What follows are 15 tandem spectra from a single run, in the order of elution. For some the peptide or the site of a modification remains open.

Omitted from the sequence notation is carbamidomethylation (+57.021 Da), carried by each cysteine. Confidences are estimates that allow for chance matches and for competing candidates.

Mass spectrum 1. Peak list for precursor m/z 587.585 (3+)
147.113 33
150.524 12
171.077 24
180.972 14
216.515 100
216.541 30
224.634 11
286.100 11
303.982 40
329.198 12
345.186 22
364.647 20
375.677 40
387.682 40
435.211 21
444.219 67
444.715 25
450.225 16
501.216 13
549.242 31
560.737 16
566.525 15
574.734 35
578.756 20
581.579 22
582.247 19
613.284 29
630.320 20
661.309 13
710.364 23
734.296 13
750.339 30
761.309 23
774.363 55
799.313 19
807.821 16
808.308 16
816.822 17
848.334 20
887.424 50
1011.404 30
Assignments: y1 +K at 147.11, y4 +SSE at 450.23, y5 +Y at 613.28, y6 +H at 750.34, y6(2+) at 375.68, y14(3+) at 549.24, b7 at 761.31, b8 +S at 848.33, b9 +Y at 1011.40, b10(2+) +H at 574.73, b14(2+) at 807.82, b13-18(2+) at 734.30, b14-17(2+) at 799.31, parent-18(3+) at 581.58
Assignment: DSGRSEESYHYSSEK
Certainty: highly likely, 90%
Alternative assignments: n/a
Matched intensity: 33% | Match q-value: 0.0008 | Protein match: Double-stranded RNA-specific adenosine deaminase (ADAR, A0AAA9S255) | Species: Bos taurus

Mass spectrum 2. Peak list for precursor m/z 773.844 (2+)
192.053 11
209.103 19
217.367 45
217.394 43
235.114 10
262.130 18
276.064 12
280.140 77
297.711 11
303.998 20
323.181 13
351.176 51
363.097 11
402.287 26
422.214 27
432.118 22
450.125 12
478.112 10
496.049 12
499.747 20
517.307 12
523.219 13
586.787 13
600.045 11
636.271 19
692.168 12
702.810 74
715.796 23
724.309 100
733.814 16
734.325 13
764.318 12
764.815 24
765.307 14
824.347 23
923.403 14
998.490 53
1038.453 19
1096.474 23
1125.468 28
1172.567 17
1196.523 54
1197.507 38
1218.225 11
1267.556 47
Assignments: y4 at 523.22, y7 +TEA at 824.35, y8 +V at 923.40, y9 +D at 1038.45, y10 +S at 1125.47, y11 +A at 1196.52, y12 +A at 1267.56, y13(2+) +H at 702.81, b3 +AAH at 280.14, b4 +A at 351.18, b5 +A at 422.21, b13(2+) at 636.27, b3-18 at 262.13, a4 at 323.18, int(AH) at 209.10
Assignment: AAHAASDVTEASCEK
Certainty: almost certain, 99%
Alternative assignments: n/a
Matched intensity: 43% | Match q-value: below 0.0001 | Protein match: Proline rich coiled-coil 2B (PRRC2B, A0AAA9RT60) | Species: Bos taurus

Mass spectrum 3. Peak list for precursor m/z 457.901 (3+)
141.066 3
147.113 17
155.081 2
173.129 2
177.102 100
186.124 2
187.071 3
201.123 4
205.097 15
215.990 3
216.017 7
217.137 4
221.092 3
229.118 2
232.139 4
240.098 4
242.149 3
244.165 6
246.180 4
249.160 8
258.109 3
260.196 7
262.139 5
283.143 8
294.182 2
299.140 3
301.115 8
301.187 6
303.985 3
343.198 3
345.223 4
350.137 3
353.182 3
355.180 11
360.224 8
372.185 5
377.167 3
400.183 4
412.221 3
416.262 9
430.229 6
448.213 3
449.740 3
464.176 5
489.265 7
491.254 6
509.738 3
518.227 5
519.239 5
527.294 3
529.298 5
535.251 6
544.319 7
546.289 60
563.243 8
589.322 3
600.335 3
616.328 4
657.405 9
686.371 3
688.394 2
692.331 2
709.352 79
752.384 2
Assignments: y1 +K at 147.11, y9(2+) at 491.25, a2 at 249.16
Assignment: YLNPTDHGVVEK
Certainty: about even, 60%
Alternative assignments: something unlisted, about even, 40%

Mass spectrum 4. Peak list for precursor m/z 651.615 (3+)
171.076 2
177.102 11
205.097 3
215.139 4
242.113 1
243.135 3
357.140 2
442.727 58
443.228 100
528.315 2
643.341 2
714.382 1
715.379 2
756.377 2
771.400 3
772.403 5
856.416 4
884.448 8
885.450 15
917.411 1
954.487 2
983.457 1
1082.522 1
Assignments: y9 at 954.49
Assignment: HDEDIDNCPLQEGPEGK
Certainty: about even, 60%
Alternative assignments: something unlisted, about even, 40%

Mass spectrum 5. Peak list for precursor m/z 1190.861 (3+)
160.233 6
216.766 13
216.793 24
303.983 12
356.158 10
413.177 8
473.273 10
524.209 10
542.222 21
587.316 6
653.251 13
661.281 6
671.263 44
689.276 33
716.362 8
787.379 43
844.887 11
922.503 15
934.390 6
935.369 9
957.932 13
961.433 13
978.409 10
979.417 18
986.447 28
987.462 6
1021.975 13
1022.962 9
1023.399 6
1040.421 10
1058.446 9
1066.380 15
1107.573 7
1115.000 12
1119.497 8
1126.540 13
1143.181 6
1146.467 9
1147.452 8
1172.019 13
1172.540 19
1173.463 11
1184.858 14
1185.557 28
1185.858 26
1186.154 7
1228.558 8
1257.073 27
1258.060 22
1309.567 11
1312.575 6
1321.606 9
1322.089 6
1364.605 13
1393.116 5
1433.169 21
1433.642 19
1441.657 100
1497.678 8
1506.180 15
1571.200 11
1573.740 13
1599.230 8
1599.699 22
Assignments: y5 at 473.27, y6 +N at 587.32, y7 +E at 716.36, y15 at 1573.74, y15(2+) at 787.38, y16(2+) +D at 844.89, y18(2+) +PE at 957.93, y19(2+) +G at 986.45, y20(2+) +A at 1021.98, y22(2+) +GE at 1115.00, y23(2+) +N at 1172.02, y25(2+) +GL at 1257.07, y27(2+) +SQ at 1364.61, y28(2+) +G at 1393.12, y29(2+) +P at 1441.66, y30(2+) +E at 1506.18, y32(2+) +GE at 1599.23, b8 at 689.28, b12 at 1058.45, b14 +GL at 1228.56, b18 at 1599.70, y26-17(2+) at 1312.58, y29-17(2+) at 1433.17, y30-17(2+) at 1497.68, b5-18 at 356.16, b6-18 at 413.18, b7-18 at 542.22, b8-18 at 671.26, b12-18 at 1040.42, a8 at 661.28, parent-18(3+) at 1184.86
Assignment: SGAGTGEEPGSQGLNGEAGPEDPSRETSAEENGPTAK
Certainty: highly likely, 90%
Alternative assignments: n/a
Matched intensity: 58% | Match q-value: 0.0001 | Protein match: Protein phosphatase 1G (PPM1G, P79126) | Species: Bos taurus

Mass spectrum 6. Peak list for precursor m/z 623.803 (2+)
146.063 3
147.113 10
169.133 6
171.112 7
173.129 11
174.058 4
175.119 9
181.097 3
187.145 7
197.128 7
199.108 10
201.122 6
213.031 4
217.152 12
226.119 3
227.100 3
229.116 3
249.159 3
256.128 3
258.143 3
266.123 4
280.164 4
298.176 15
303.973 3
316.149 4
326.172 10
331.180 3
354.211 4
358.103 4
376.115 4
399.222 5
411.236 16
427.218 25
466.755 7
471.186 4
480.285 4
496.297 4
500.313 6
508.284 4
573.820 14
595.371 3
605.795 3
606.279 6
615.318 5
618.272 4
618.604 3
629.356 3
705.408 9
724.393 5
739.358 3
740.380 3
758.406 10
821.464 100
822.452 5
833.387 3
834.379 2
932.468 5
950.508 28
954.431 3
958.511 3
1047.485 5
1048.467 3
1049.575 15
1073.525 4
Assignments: y1 +K at 147.11, y4 +PQK at 500.31, y5 +E at 629.36, y6 +E at 758.41, y8 +SI at 958.51, y9 +D at 1073.53, b1 +(ac)-M at 174.06, b3 +DS at 376.12, y6-18 at 740.38, b3-18 at 358.10, b4-18 at 471.19, a1 at 146.06
Assignment: (ac)-MDSIEEPQKK
Certainty: highly likely, 90%
Alternative assignments: n/a
Matched intensity: 12% | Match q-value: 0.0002 | Protein match: Activating transcription factor 7 interacting protein (ATF7IP, A0A3Q1M7L9) | Species: Bos taurus

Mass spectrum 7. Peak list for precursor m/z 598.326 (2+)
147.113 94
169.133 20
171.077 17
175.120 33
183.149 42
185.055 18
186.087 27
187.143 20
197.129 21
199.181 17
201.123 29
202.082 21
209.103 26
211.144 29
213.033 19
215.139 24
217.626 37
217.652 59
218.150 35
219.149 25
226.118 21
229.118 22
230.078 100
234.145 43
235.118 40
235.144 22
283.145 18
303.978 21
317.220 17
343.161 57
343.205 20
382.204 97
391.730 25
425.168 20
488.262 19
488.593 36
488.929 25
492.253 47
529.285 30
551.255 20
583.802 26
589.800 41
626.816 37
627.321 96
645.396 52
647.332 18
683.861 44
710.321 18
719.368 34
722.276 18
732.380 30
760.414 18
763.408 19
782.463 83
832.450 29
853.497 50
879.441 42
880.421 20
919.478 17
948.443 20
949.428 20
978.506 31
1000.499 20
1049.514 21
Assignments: y1 +K at 147.11, y2 +A at 218.15, y3 +V at 317.22, y6 +SLQ at 645.40, y7 +H at 782.46, y7(2+) at 391.73, y8 +A at 853.50, b2 +DN at 230.08, b3 +L at 343.16, b5 +AH at 551.26, b8 +SLQ at 879.44, b9 +V at 978.51, y2-17 at 201.12, a2 at 202.08
Assignment: DNLAHSLQVAK
Certainty: almost certain, 99%
Alternative assignments: n/a
Matched intensity: 31% | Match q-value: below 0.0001 | Protein match: Ciliary rootlet coiled-coil, rootletin (CROCC, E1BBS9) | Species: Bos taurus

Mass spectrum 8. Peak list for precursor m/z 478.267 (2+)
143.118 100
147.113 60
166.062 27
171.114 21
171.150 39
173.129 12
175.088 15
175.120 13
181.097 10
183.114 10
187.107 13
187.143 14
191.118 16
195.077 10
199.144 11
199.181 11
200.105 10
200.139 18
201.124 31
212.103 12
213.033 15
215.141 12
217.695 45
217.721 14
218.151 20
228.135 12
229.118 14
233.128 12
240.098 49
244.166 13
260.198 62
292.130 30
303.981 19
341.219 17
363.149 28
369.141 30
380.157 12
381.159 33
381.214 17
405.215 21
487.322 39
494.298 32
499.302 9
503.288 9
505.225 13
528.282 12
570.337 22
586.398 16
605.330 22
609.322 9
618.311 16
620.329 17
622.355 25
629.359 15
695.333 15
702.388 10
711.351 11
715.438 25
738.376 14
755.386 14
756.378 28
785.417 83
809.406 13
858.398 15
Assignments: y1 +K at 147.11, y2 +A at 218.15, y3 +Y at 381.21, y4 +I at 494.30, y5 +Q at 622.36, y6 +Y at 785.42, b2 +AV at 171.11, b6 at 738.38, b7 +A at 809.41, y2-18 at 200.14, y2-17 at 201.12, y5-17 at 605.33, a2 at 143.12, int(YQI) at 405.22
Assignment: AVYQIYAK
Certainty: almost certain, 99%
Alternative assignments: n/a
Matched intensity: 34% | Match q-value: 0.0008 | Protein match: Dpy-19 like C-mannosyltransferase 3 (DPY19L3, A0A3Q1MUT2) | Species: Bos taurus

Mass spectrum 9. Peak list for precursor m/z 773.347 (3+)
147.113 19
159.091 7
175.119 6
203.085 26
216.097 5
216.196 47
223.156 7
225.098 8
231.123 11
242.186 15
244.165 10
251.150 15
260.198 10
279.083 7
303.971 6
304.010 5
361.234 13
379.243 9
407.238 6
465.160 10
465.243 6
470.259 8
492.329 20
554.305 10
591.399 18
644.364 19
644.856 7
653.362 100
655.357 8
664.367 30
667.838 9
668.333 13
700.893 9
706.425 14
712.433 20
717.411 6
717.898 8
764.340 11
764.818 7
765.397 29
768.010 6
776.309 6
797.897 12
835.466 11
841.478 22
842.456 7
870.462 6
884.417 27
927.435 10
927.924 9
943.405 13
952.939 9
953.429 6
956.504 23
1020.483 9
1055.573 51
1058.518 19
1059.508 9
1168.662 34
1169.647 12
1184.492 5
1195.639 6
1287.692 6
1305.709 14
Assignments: y1 +K at 147.11, y2 +P at 244.17, y8 at 870.46, y12(2+) at 667.84, y14(2+) +PY at 797.90, y17(2+) +GSD at 927.44, y18(2+) +W at 1020.48, b2 +MM(ox) at 279.08, b3 +W at 465.16, immonium W at 159.09
Assignment: MM(ox)WGSDPYPHTEPQQATTPK
Certainty: more likely than not, 65%
Alternative assignments: M(ox)MWGSDPYPHTEPQQATTPK, less likely, 25%
Positional isomers that this scan does not fully resolve.
Protein match: Proline rich coiled-coil 2C (PRRC2C, G3X6B2) | Species: Bos taurus

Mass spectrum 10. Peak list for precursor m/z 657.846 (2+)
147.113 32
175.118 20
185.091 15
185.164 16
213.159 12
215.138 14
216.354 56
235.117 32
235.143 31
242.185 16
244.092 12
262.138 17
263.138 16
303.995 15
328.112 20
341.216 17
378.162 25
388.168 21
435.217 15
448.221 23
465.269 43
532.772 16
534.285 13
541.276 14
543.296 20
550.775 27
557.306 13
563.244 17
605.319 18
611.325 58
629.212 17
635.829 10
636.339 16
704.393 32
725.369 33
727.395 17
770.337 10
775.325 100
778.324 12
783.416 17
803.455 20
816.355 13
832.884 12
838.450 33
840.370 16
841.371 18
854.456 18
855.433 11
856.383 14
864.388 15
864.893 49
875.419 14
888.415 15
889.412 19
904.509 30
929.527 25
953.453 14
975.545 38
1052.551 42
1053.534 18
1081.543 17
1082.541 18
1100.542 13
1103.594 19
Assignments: y1 +R at 175.12, y6 at 611.33, y7 +N at 725.37, y8 +L at 838.45, y10 +DV at 1052.55, b2 +YV at 263.14, b3 +D at 378.16, a2 at 235.14
Assignment: YVDVLNPGGPQR
Certainty: almost certain, 99%
Alternative assignments: n/a
Matched intensity: 18% | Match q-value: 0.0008 | Protein match: Protein transport protein sec16 (SEC16A, F1N6K7) | Species: Bos taurus
Another precursor seems to contribute: VLQATVVAVGSGSK (2+), giving y1 at 147.11, b2 at 213.16, b3 at 341.22, y5 at 435.22, y6 at 534.29, y7 at 605.32, y8 at 704.39, y9 at 803.46, y10 at 904.51, y11 at 975.55, y12 at 1103.59

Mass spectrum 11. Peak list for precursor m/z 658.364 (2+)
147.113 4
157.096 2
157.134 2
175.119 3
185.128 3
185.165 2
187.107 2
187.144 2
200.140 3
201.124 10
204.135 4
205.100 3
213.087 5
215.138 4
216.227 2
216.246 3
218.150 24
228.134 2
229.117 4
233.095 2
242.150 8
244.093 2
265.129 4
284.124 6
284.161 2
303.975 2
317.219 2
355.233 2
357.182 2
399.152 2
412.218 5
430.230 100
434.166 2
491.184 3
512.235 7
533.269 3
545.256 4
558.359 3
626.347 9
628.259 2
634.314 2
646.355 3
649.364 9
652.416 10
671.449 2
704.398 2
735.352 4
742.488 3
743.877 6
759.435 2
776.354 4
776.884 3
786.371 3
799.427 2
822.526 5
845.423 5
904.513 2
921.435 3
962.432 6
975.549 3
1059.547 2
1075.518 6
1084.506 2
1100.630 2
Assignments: y1 +K at 147.11, y2 +G at 204.14, y3 +L at 317.22, y5 +QL at 558.36, y6 +I at 671.45, y7 +A at 742.49, y10 +TEQ at 1100.63, y2-17 at 187.11, b6-17 at 628.26, parent-18(2+) at 649.36
Assignment: QSTEQAIQLLGK
Certainty: highly likely, 90%
Alternative assignments: n/a
Matched intensity: 10% | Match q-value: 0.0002 | Protein match: Iduronate 2-sulfatase (IDS, A0AAA9SE69) | Species: Bos taurus

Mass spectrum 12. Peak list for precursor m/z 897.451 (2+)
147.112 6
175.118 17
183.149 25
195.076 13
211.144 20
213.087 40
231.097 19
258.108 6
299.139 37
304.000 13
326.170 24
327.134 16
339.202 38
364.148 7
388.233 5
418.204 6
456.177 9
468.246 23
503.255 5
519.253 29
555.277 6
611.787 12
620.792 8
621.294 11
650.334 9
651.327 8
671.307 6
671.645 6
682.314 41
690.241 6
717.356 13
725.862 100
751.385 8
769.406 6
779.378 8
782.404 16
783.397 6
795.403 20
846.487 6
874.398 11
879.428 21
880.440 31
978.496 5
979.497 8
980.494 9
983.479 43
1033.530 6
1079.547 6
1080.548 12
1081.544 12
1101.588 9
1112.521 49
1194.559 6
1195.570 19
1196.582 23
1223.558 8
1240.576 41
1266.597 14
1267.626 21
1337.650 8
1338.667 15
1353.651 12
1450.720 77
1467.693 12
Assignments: y1 +R at 175.12, y3 +QD at 418.20, y4 +T at 519.25, y5 +Y at 682.31, y6 +L at 795.40, y8 +ST at 983.48, y9 +E at 1112.52, y10 +Q at 1240.58, y10(2+) at 620.79, y11 +L at 1353.65, y12 +P at 1450.72, y12(2+) at 725.86, y13(2+) +I at 782.40, b2 +ET at 231.10, y7-17 at 879.43, y10-17 at 1223.56, y10-18(2+) at 611.79, y12-17(2+) at 717.36, b2-18 at 213.09, b3-18 at 326.17, b8-18 at 880.44, int(IP-28) at 183.15, int(IP) at 211.14, int(QE) at 258.11, int(PLQ) at 339.20, int(PLQE) at 468.25, int(PLQES) at 555.28, y10(2+) 13C at 621.29
Assignment: ETIPLQESTLYTQDR
Certainty: almost certain, 99%
Alternative assignments: n/a
Matched intensity: 67% | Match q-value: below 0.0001 | Protein match: Palmitoyl-protein thioesterase 1 (PPT1, P45478) | Species: Bos taurus
Another precursor seems to contribute: YYEAADTVTQFDNVR (2+), giving b2 at 327.13, y3 at 388.23, b3 at 456.18, y4 at 503.26, y8 at 978.50, y9 at 1079.55

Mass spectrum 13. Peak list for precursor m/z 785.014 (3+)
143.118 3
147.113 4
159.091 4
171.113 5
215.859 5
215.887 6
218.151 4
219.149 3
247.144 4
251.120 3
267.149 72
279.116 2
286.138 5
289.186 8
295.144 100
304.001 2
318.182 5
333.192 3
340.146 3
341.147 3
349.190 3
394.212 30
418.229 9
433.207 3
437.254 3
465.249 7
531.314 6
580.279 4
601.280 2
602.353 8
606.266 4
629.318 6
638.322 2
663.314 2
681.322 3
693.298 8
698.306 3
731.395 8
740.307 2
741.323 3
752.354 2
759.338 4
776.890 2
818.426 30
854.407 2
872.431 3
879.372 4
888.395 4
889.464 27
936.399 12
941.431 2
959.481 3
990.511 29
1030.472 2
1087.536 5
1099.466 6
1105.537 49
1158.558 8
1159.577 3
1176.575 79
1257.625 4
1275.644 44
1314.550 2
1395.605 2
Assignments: y1 +K at 147.11, y2 +W at 333.19, y12 at 1395.61, y12(2+) at 698.31, b2 +FM at 279.12, b6 at 740.31, a2 at 251.12, immonium W at 159.09
Assignment: FMVQSM(ox)FAPTDTSDM(ox)EAVWK
Certainty: highly likely, 85%
Alternative assignments: something unlisted, less likely, 15%
Matched intensity: 3% | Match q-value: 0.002
Another precursor seems to contribute: FFVADTASEALEAAK (2+), giving y2 at 218.15, y3 at 289.19, b2 at 295.14, b3 at 394.21, y4 at 418.23, b4 at 465.25, y5 at 531.31, b5 at 580.28, y6 at 602.35, b6 at 681.32, y7 at 731.40, y8 at 818.43, y9 at 889.46, y10 at 990.51, y11 at 1105.54, y12 at 1176.58, y13 at 1275.64

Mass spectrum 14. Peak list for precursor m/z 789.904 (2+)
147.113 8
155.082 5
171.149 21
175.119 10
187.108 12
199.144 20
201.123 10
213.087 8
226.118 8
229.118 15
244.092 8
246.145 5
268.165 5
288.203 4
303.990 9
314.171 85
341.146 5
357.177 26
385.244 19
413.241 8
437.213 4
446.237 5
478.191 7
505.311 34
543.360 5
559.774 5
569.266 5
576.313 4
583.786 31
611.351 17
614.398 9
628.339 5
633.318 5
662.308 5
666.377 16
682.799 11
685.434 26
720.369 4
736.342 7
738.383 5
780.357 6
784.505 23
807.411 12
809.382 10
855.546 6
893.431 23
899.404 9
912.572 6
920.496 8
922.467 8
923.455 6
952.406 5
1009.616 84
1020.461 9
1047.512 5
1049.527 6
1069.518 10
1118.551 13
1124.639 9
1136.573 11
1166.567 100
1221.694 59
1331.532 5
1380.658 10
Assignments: y1 +K at 147.11, y5 at 576.31, y6 +C at 736.34, y7 +Y at 899.40, y9 +GL at 1069.52, y10 +P at 1166.57, y10(2+) at 583.79, y11(2+) +V at 633.32, y12 +D at 1380.66, b2 +VV at 199.14, b3 +D at 314.17, b4 +V at 413.24, a2 at 171.15, a4 at 385.24, int(PGL) at 268.17
Assignment: VVDVPGLYCSGWVK
Certainty: almost certain, 99%
Alternative assignments: n/a
Matched intensity: 36% | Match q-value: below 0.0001 | Protein match: NADPH:adrenodoxin oxidoreductase, mitochondrial (FDXR, P08165) | Species: Bos taurus
Another precursor seems to contribute: LDQPDPGAVAAAAILR (2+), giving y1 at 175.12, b2 at 229.12, y2 at 288.20, b3 at 357.18, y5 at 543.36, y6 at 614.40, y7 at 685.43, y8 at 784.51, y9 at 855.55, b9 at 893.43, y11 at 1009.62, y12 at 1124.64, y13 at 1221.69

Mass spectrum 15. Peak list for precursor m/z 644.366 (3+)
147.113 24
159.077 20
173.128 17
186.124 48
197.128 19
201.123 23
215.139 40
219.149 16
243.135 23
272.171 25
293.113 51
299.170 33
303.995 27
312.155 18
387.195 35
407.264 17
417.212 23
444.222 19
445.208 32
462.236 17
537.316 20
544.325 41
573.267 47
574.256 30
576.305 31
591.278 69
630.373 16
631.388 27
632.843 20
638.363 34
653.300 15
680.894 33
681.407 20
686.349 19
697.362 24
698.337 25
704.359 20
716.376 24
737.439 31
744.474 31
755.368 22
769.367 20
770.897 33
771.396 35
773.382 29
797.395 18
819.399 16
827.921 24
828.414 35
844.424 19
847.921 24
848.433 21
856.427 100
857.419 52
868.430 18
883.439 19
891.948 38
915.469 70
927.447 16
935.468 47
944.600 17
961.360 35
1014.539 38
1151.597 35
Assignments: y1 +K at 147.11, y5 at 631.39, y6 +L at 744.47, y8 +SI at 944.60, y11(2+) +SDL at 630.37, y12(2+) +T at 680.89, y13(2+) +L at 737.44, b3-17 at 312.16, parent-18(3+) at 638.36
Assignment: QSLELTSDLSILQVTRK
Certainty: highly likely, 90%
Alternative assignments: n/a
Matched intensity: 12% | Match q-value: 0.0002
Another precursor seems to contribute: QGLYELSAGNFELHVAQGDHFIK (4+), giving b3 at 299.17, y3 at 407.26, b4 at 462.24, y4 at 544.33, b5 at 591.28, b6 at 704.36, y6 at 716.38, y8 at 915.47, y9 at 1014.54, y10 at 1151.60

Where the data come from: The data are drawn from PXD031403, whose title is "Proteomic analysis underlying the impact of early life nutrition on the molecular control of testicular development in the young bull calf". Origin (species): Bos taurus. Holstein bull calves were fed a high or moderate plane of nutrition for the first 12 weeks of life. Testes parenchyma proteomes were compared to see how early life nutrition affects testicular development. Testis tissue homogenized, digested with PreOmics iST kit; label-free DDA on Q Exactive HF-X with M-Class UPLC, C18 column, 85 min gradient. Recorded for this sample: material: testes parenchyma. Proteolysis was carried out with trypsin. The fragments were produced by HCD.